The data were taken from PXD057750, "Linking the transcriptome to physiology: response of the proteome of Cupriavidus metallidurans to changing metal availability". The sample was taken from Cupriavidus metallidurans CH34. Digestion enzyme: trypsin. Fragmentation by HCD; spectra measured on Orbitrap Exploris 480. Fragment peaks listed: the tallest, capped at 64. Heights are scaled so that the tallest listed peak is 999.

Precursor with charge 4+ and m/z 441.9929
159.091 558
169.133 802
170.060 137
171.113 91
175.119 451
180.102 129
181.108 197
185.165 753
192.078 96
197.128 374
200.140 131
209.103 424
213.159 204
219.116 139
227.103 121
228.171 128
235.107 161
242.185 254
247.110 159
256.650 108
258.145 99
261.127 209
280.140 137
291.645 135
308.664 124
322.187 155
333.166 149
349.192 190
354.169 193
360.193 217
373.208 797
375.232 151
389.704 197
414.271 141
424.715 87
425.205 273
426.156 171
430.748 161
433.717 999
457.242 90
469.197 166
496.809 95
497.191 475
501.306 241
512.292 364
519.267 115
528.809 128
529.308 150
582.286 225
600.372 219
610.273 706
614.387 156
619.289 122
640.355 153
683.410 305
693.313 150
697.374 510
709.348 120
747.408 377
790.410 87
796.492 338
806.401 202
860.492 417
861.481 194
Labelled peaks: [(373.208, "y3"), (501.306, "y4"), (600.372, "y5"), (747.408, "y6"), (860.492, "y7"), (430.748, "y7(2+)"), (528.809, "y9(2+)"), (213.159, "b2"), (709.348, "b7"), (806.401, "b8"), (258.145, "y2-18"), (683.410, "y6-64"), (796.492, "y7-64"), (496.809, "y9-64(2+)"), (185.165, "a2"), (280.140, "int AHA"), (322.187, "int LAH"), (360.193, "int VIM[Oxidation]"), (426.156, "int HAGC[Carbamidomethyl]"), (529.308, "y9(2+) iso1")]
Candidates, best first:
  VLAHAGC[Carbamidomethyl]PVIM[Oxidation]VKPEK (prob. 99%)
PTMs: carbamidomethylation on C7 and oxidation on M11
Elemental formula: C78H133N21O21S2
Mass error: -0.1 ppm
Matched intensity: 33%
Cleavages seen: 8 of 15
Source protein: Universal stress protein, UspA family (uspA1, Q1LR82)
Position in protein: 128-143
Protein's organism: Cupriavidus metallidurans
Neutral mass: 1763.942 Da